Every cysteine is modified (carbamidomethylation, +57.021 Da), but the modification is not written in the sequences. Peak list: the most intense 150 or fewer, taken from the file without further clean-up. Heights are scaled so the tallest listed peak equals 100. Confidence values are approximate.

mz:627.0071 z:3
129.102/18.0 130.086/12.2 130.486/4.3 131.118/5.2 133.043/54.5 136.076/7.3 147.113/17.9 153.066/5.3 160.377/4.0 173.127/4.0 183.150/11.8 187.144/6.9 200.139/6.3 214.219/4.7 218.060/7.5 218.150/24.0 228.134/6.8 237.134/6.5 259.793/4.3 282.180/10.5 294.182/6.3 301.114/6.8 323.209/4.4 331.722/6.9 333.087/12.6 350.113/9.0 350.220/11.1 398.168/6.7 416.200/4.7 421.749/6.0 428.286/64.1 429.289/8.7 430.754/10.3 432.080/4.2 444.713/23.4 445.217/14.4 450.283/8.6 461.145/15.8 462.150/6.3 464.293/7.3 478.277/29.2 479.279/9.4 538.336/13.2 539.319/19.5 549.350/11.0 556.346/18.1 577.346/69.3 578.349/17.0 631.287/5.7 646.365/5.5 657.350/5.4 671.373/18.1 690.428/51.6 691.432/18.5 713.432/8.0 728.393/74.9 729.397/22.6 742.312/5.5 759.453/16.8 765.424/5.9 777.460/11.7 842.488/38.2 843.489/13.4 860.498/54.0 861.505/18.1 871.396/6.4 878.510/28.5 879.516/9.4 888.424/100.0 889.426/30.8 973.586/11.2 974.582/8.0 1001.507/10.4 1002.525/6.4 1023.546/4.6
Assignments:
129.10: y1-H2O
130.09: y1-NH3
133.04: imm(C(cam))
147.11: y1
200.14: a2
218.06: int CG
218.15: y2
228.13: b2
237.13: int HV
282.18: int PIA
301.11: int GDQ
323.21: b3-H2O
333.09: int CGD
350.22: int LHV
398.17: int GDQP
428.29: y4
429.29: y4+i
430.75: b8-H2O²⁺
444.71: y8²⁺
445.22: y8²⁺+i
450.28: a4
461.15: int CGDQ
462.15: int CGDQ+i
478.28: b4
479.28: b4+i
539.32: y5-NH3
549.35: a5
556.35: y5
577.35: b5
578.35: b5+i
671.37: y6
690.43: b6
691.43: b6+i
728.39: y7
729.40: y7+i
759.45: b7-H2O
777.46: b7
860.50: b8-H2O
861.51: b8-H2O+i
871.40: y8-NH3
878.51: b8
879.52: b8+i
888.42: y8
889.43: y8+i
973.59: b9-H2O
974.58: b9-H2O+i
1001.51: y9
Peptide candidates: {"LNLHVISTICGDQPIAK": 0.99}
Modified residues: only the fixed ones; Chemical formula: C82H139N23O25S; Mass error: -2.0 ppm; Share of listed intensity explained: 83%; Backbone bonds with an ion: 13 of 16; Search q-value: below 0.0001; Stretches of unproven order: L1-N2, L3-H4, P14-I15

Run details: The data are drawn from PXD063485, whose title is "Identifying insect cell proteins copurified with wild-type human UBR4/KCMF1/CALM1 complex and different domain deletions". Sample organism: Trichoplusia ni. The sample was digested using trypsin. MS2 spectra: HCD, acquired on Orbitrap Exploris 480.